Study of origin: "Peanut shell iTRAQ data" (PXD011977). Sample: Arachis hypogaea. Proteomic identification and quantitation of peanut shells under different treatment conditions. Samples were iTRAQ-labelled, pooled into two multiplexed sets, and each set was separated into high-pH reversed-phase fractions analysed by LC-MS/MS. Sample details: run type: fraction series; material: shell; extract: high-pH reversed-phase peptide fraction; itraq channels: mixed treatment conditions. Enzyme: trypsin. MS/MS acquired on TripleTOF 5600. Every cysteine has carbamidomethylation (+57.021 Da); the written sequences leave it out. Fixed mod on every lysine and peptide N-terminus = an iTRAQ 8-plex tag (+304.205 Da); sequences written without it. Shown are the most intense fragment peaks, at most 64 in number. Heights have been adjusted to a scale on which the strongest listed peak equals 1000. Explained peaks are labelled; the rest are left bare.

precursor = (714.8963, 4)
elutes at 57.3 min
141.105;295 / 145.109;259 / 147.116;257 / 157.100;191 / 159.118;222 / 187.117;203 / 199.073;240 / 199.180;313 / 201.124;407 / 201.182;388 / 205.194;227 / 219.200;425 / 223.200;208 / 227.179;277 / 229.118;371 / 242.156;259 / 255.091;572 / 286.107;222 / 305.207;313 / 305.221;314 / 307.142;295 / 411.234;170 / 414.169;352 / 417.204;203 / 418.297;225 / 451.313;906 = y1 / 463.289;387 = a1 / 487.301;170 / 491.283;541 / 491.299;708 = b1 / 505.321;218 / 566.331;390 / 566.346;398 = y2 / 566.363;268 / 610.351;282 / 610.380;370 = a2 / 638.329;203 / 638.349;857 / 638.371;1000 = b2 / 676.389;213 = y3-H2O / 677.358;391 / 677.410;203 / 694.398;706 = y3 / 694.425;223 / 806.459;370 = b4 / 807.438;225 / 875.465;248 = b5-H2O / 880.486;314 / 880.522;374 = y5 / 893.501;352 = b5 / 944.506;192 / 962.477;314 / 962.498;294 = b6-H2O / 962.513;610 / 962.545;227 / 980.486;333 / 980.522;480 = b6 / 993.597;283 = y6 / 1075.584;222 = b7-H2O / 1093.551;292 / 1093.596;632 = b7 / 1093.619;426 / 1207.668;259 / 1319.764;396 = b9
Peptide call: WFPASSLILQSTDLLSVQDK (confidence 99%)
Theoretical neutral mass: 2855.5894 Da
Precursor error: -11.7 ppm
Explained intensity: 37%
Protein's organism: Arachis hypogaea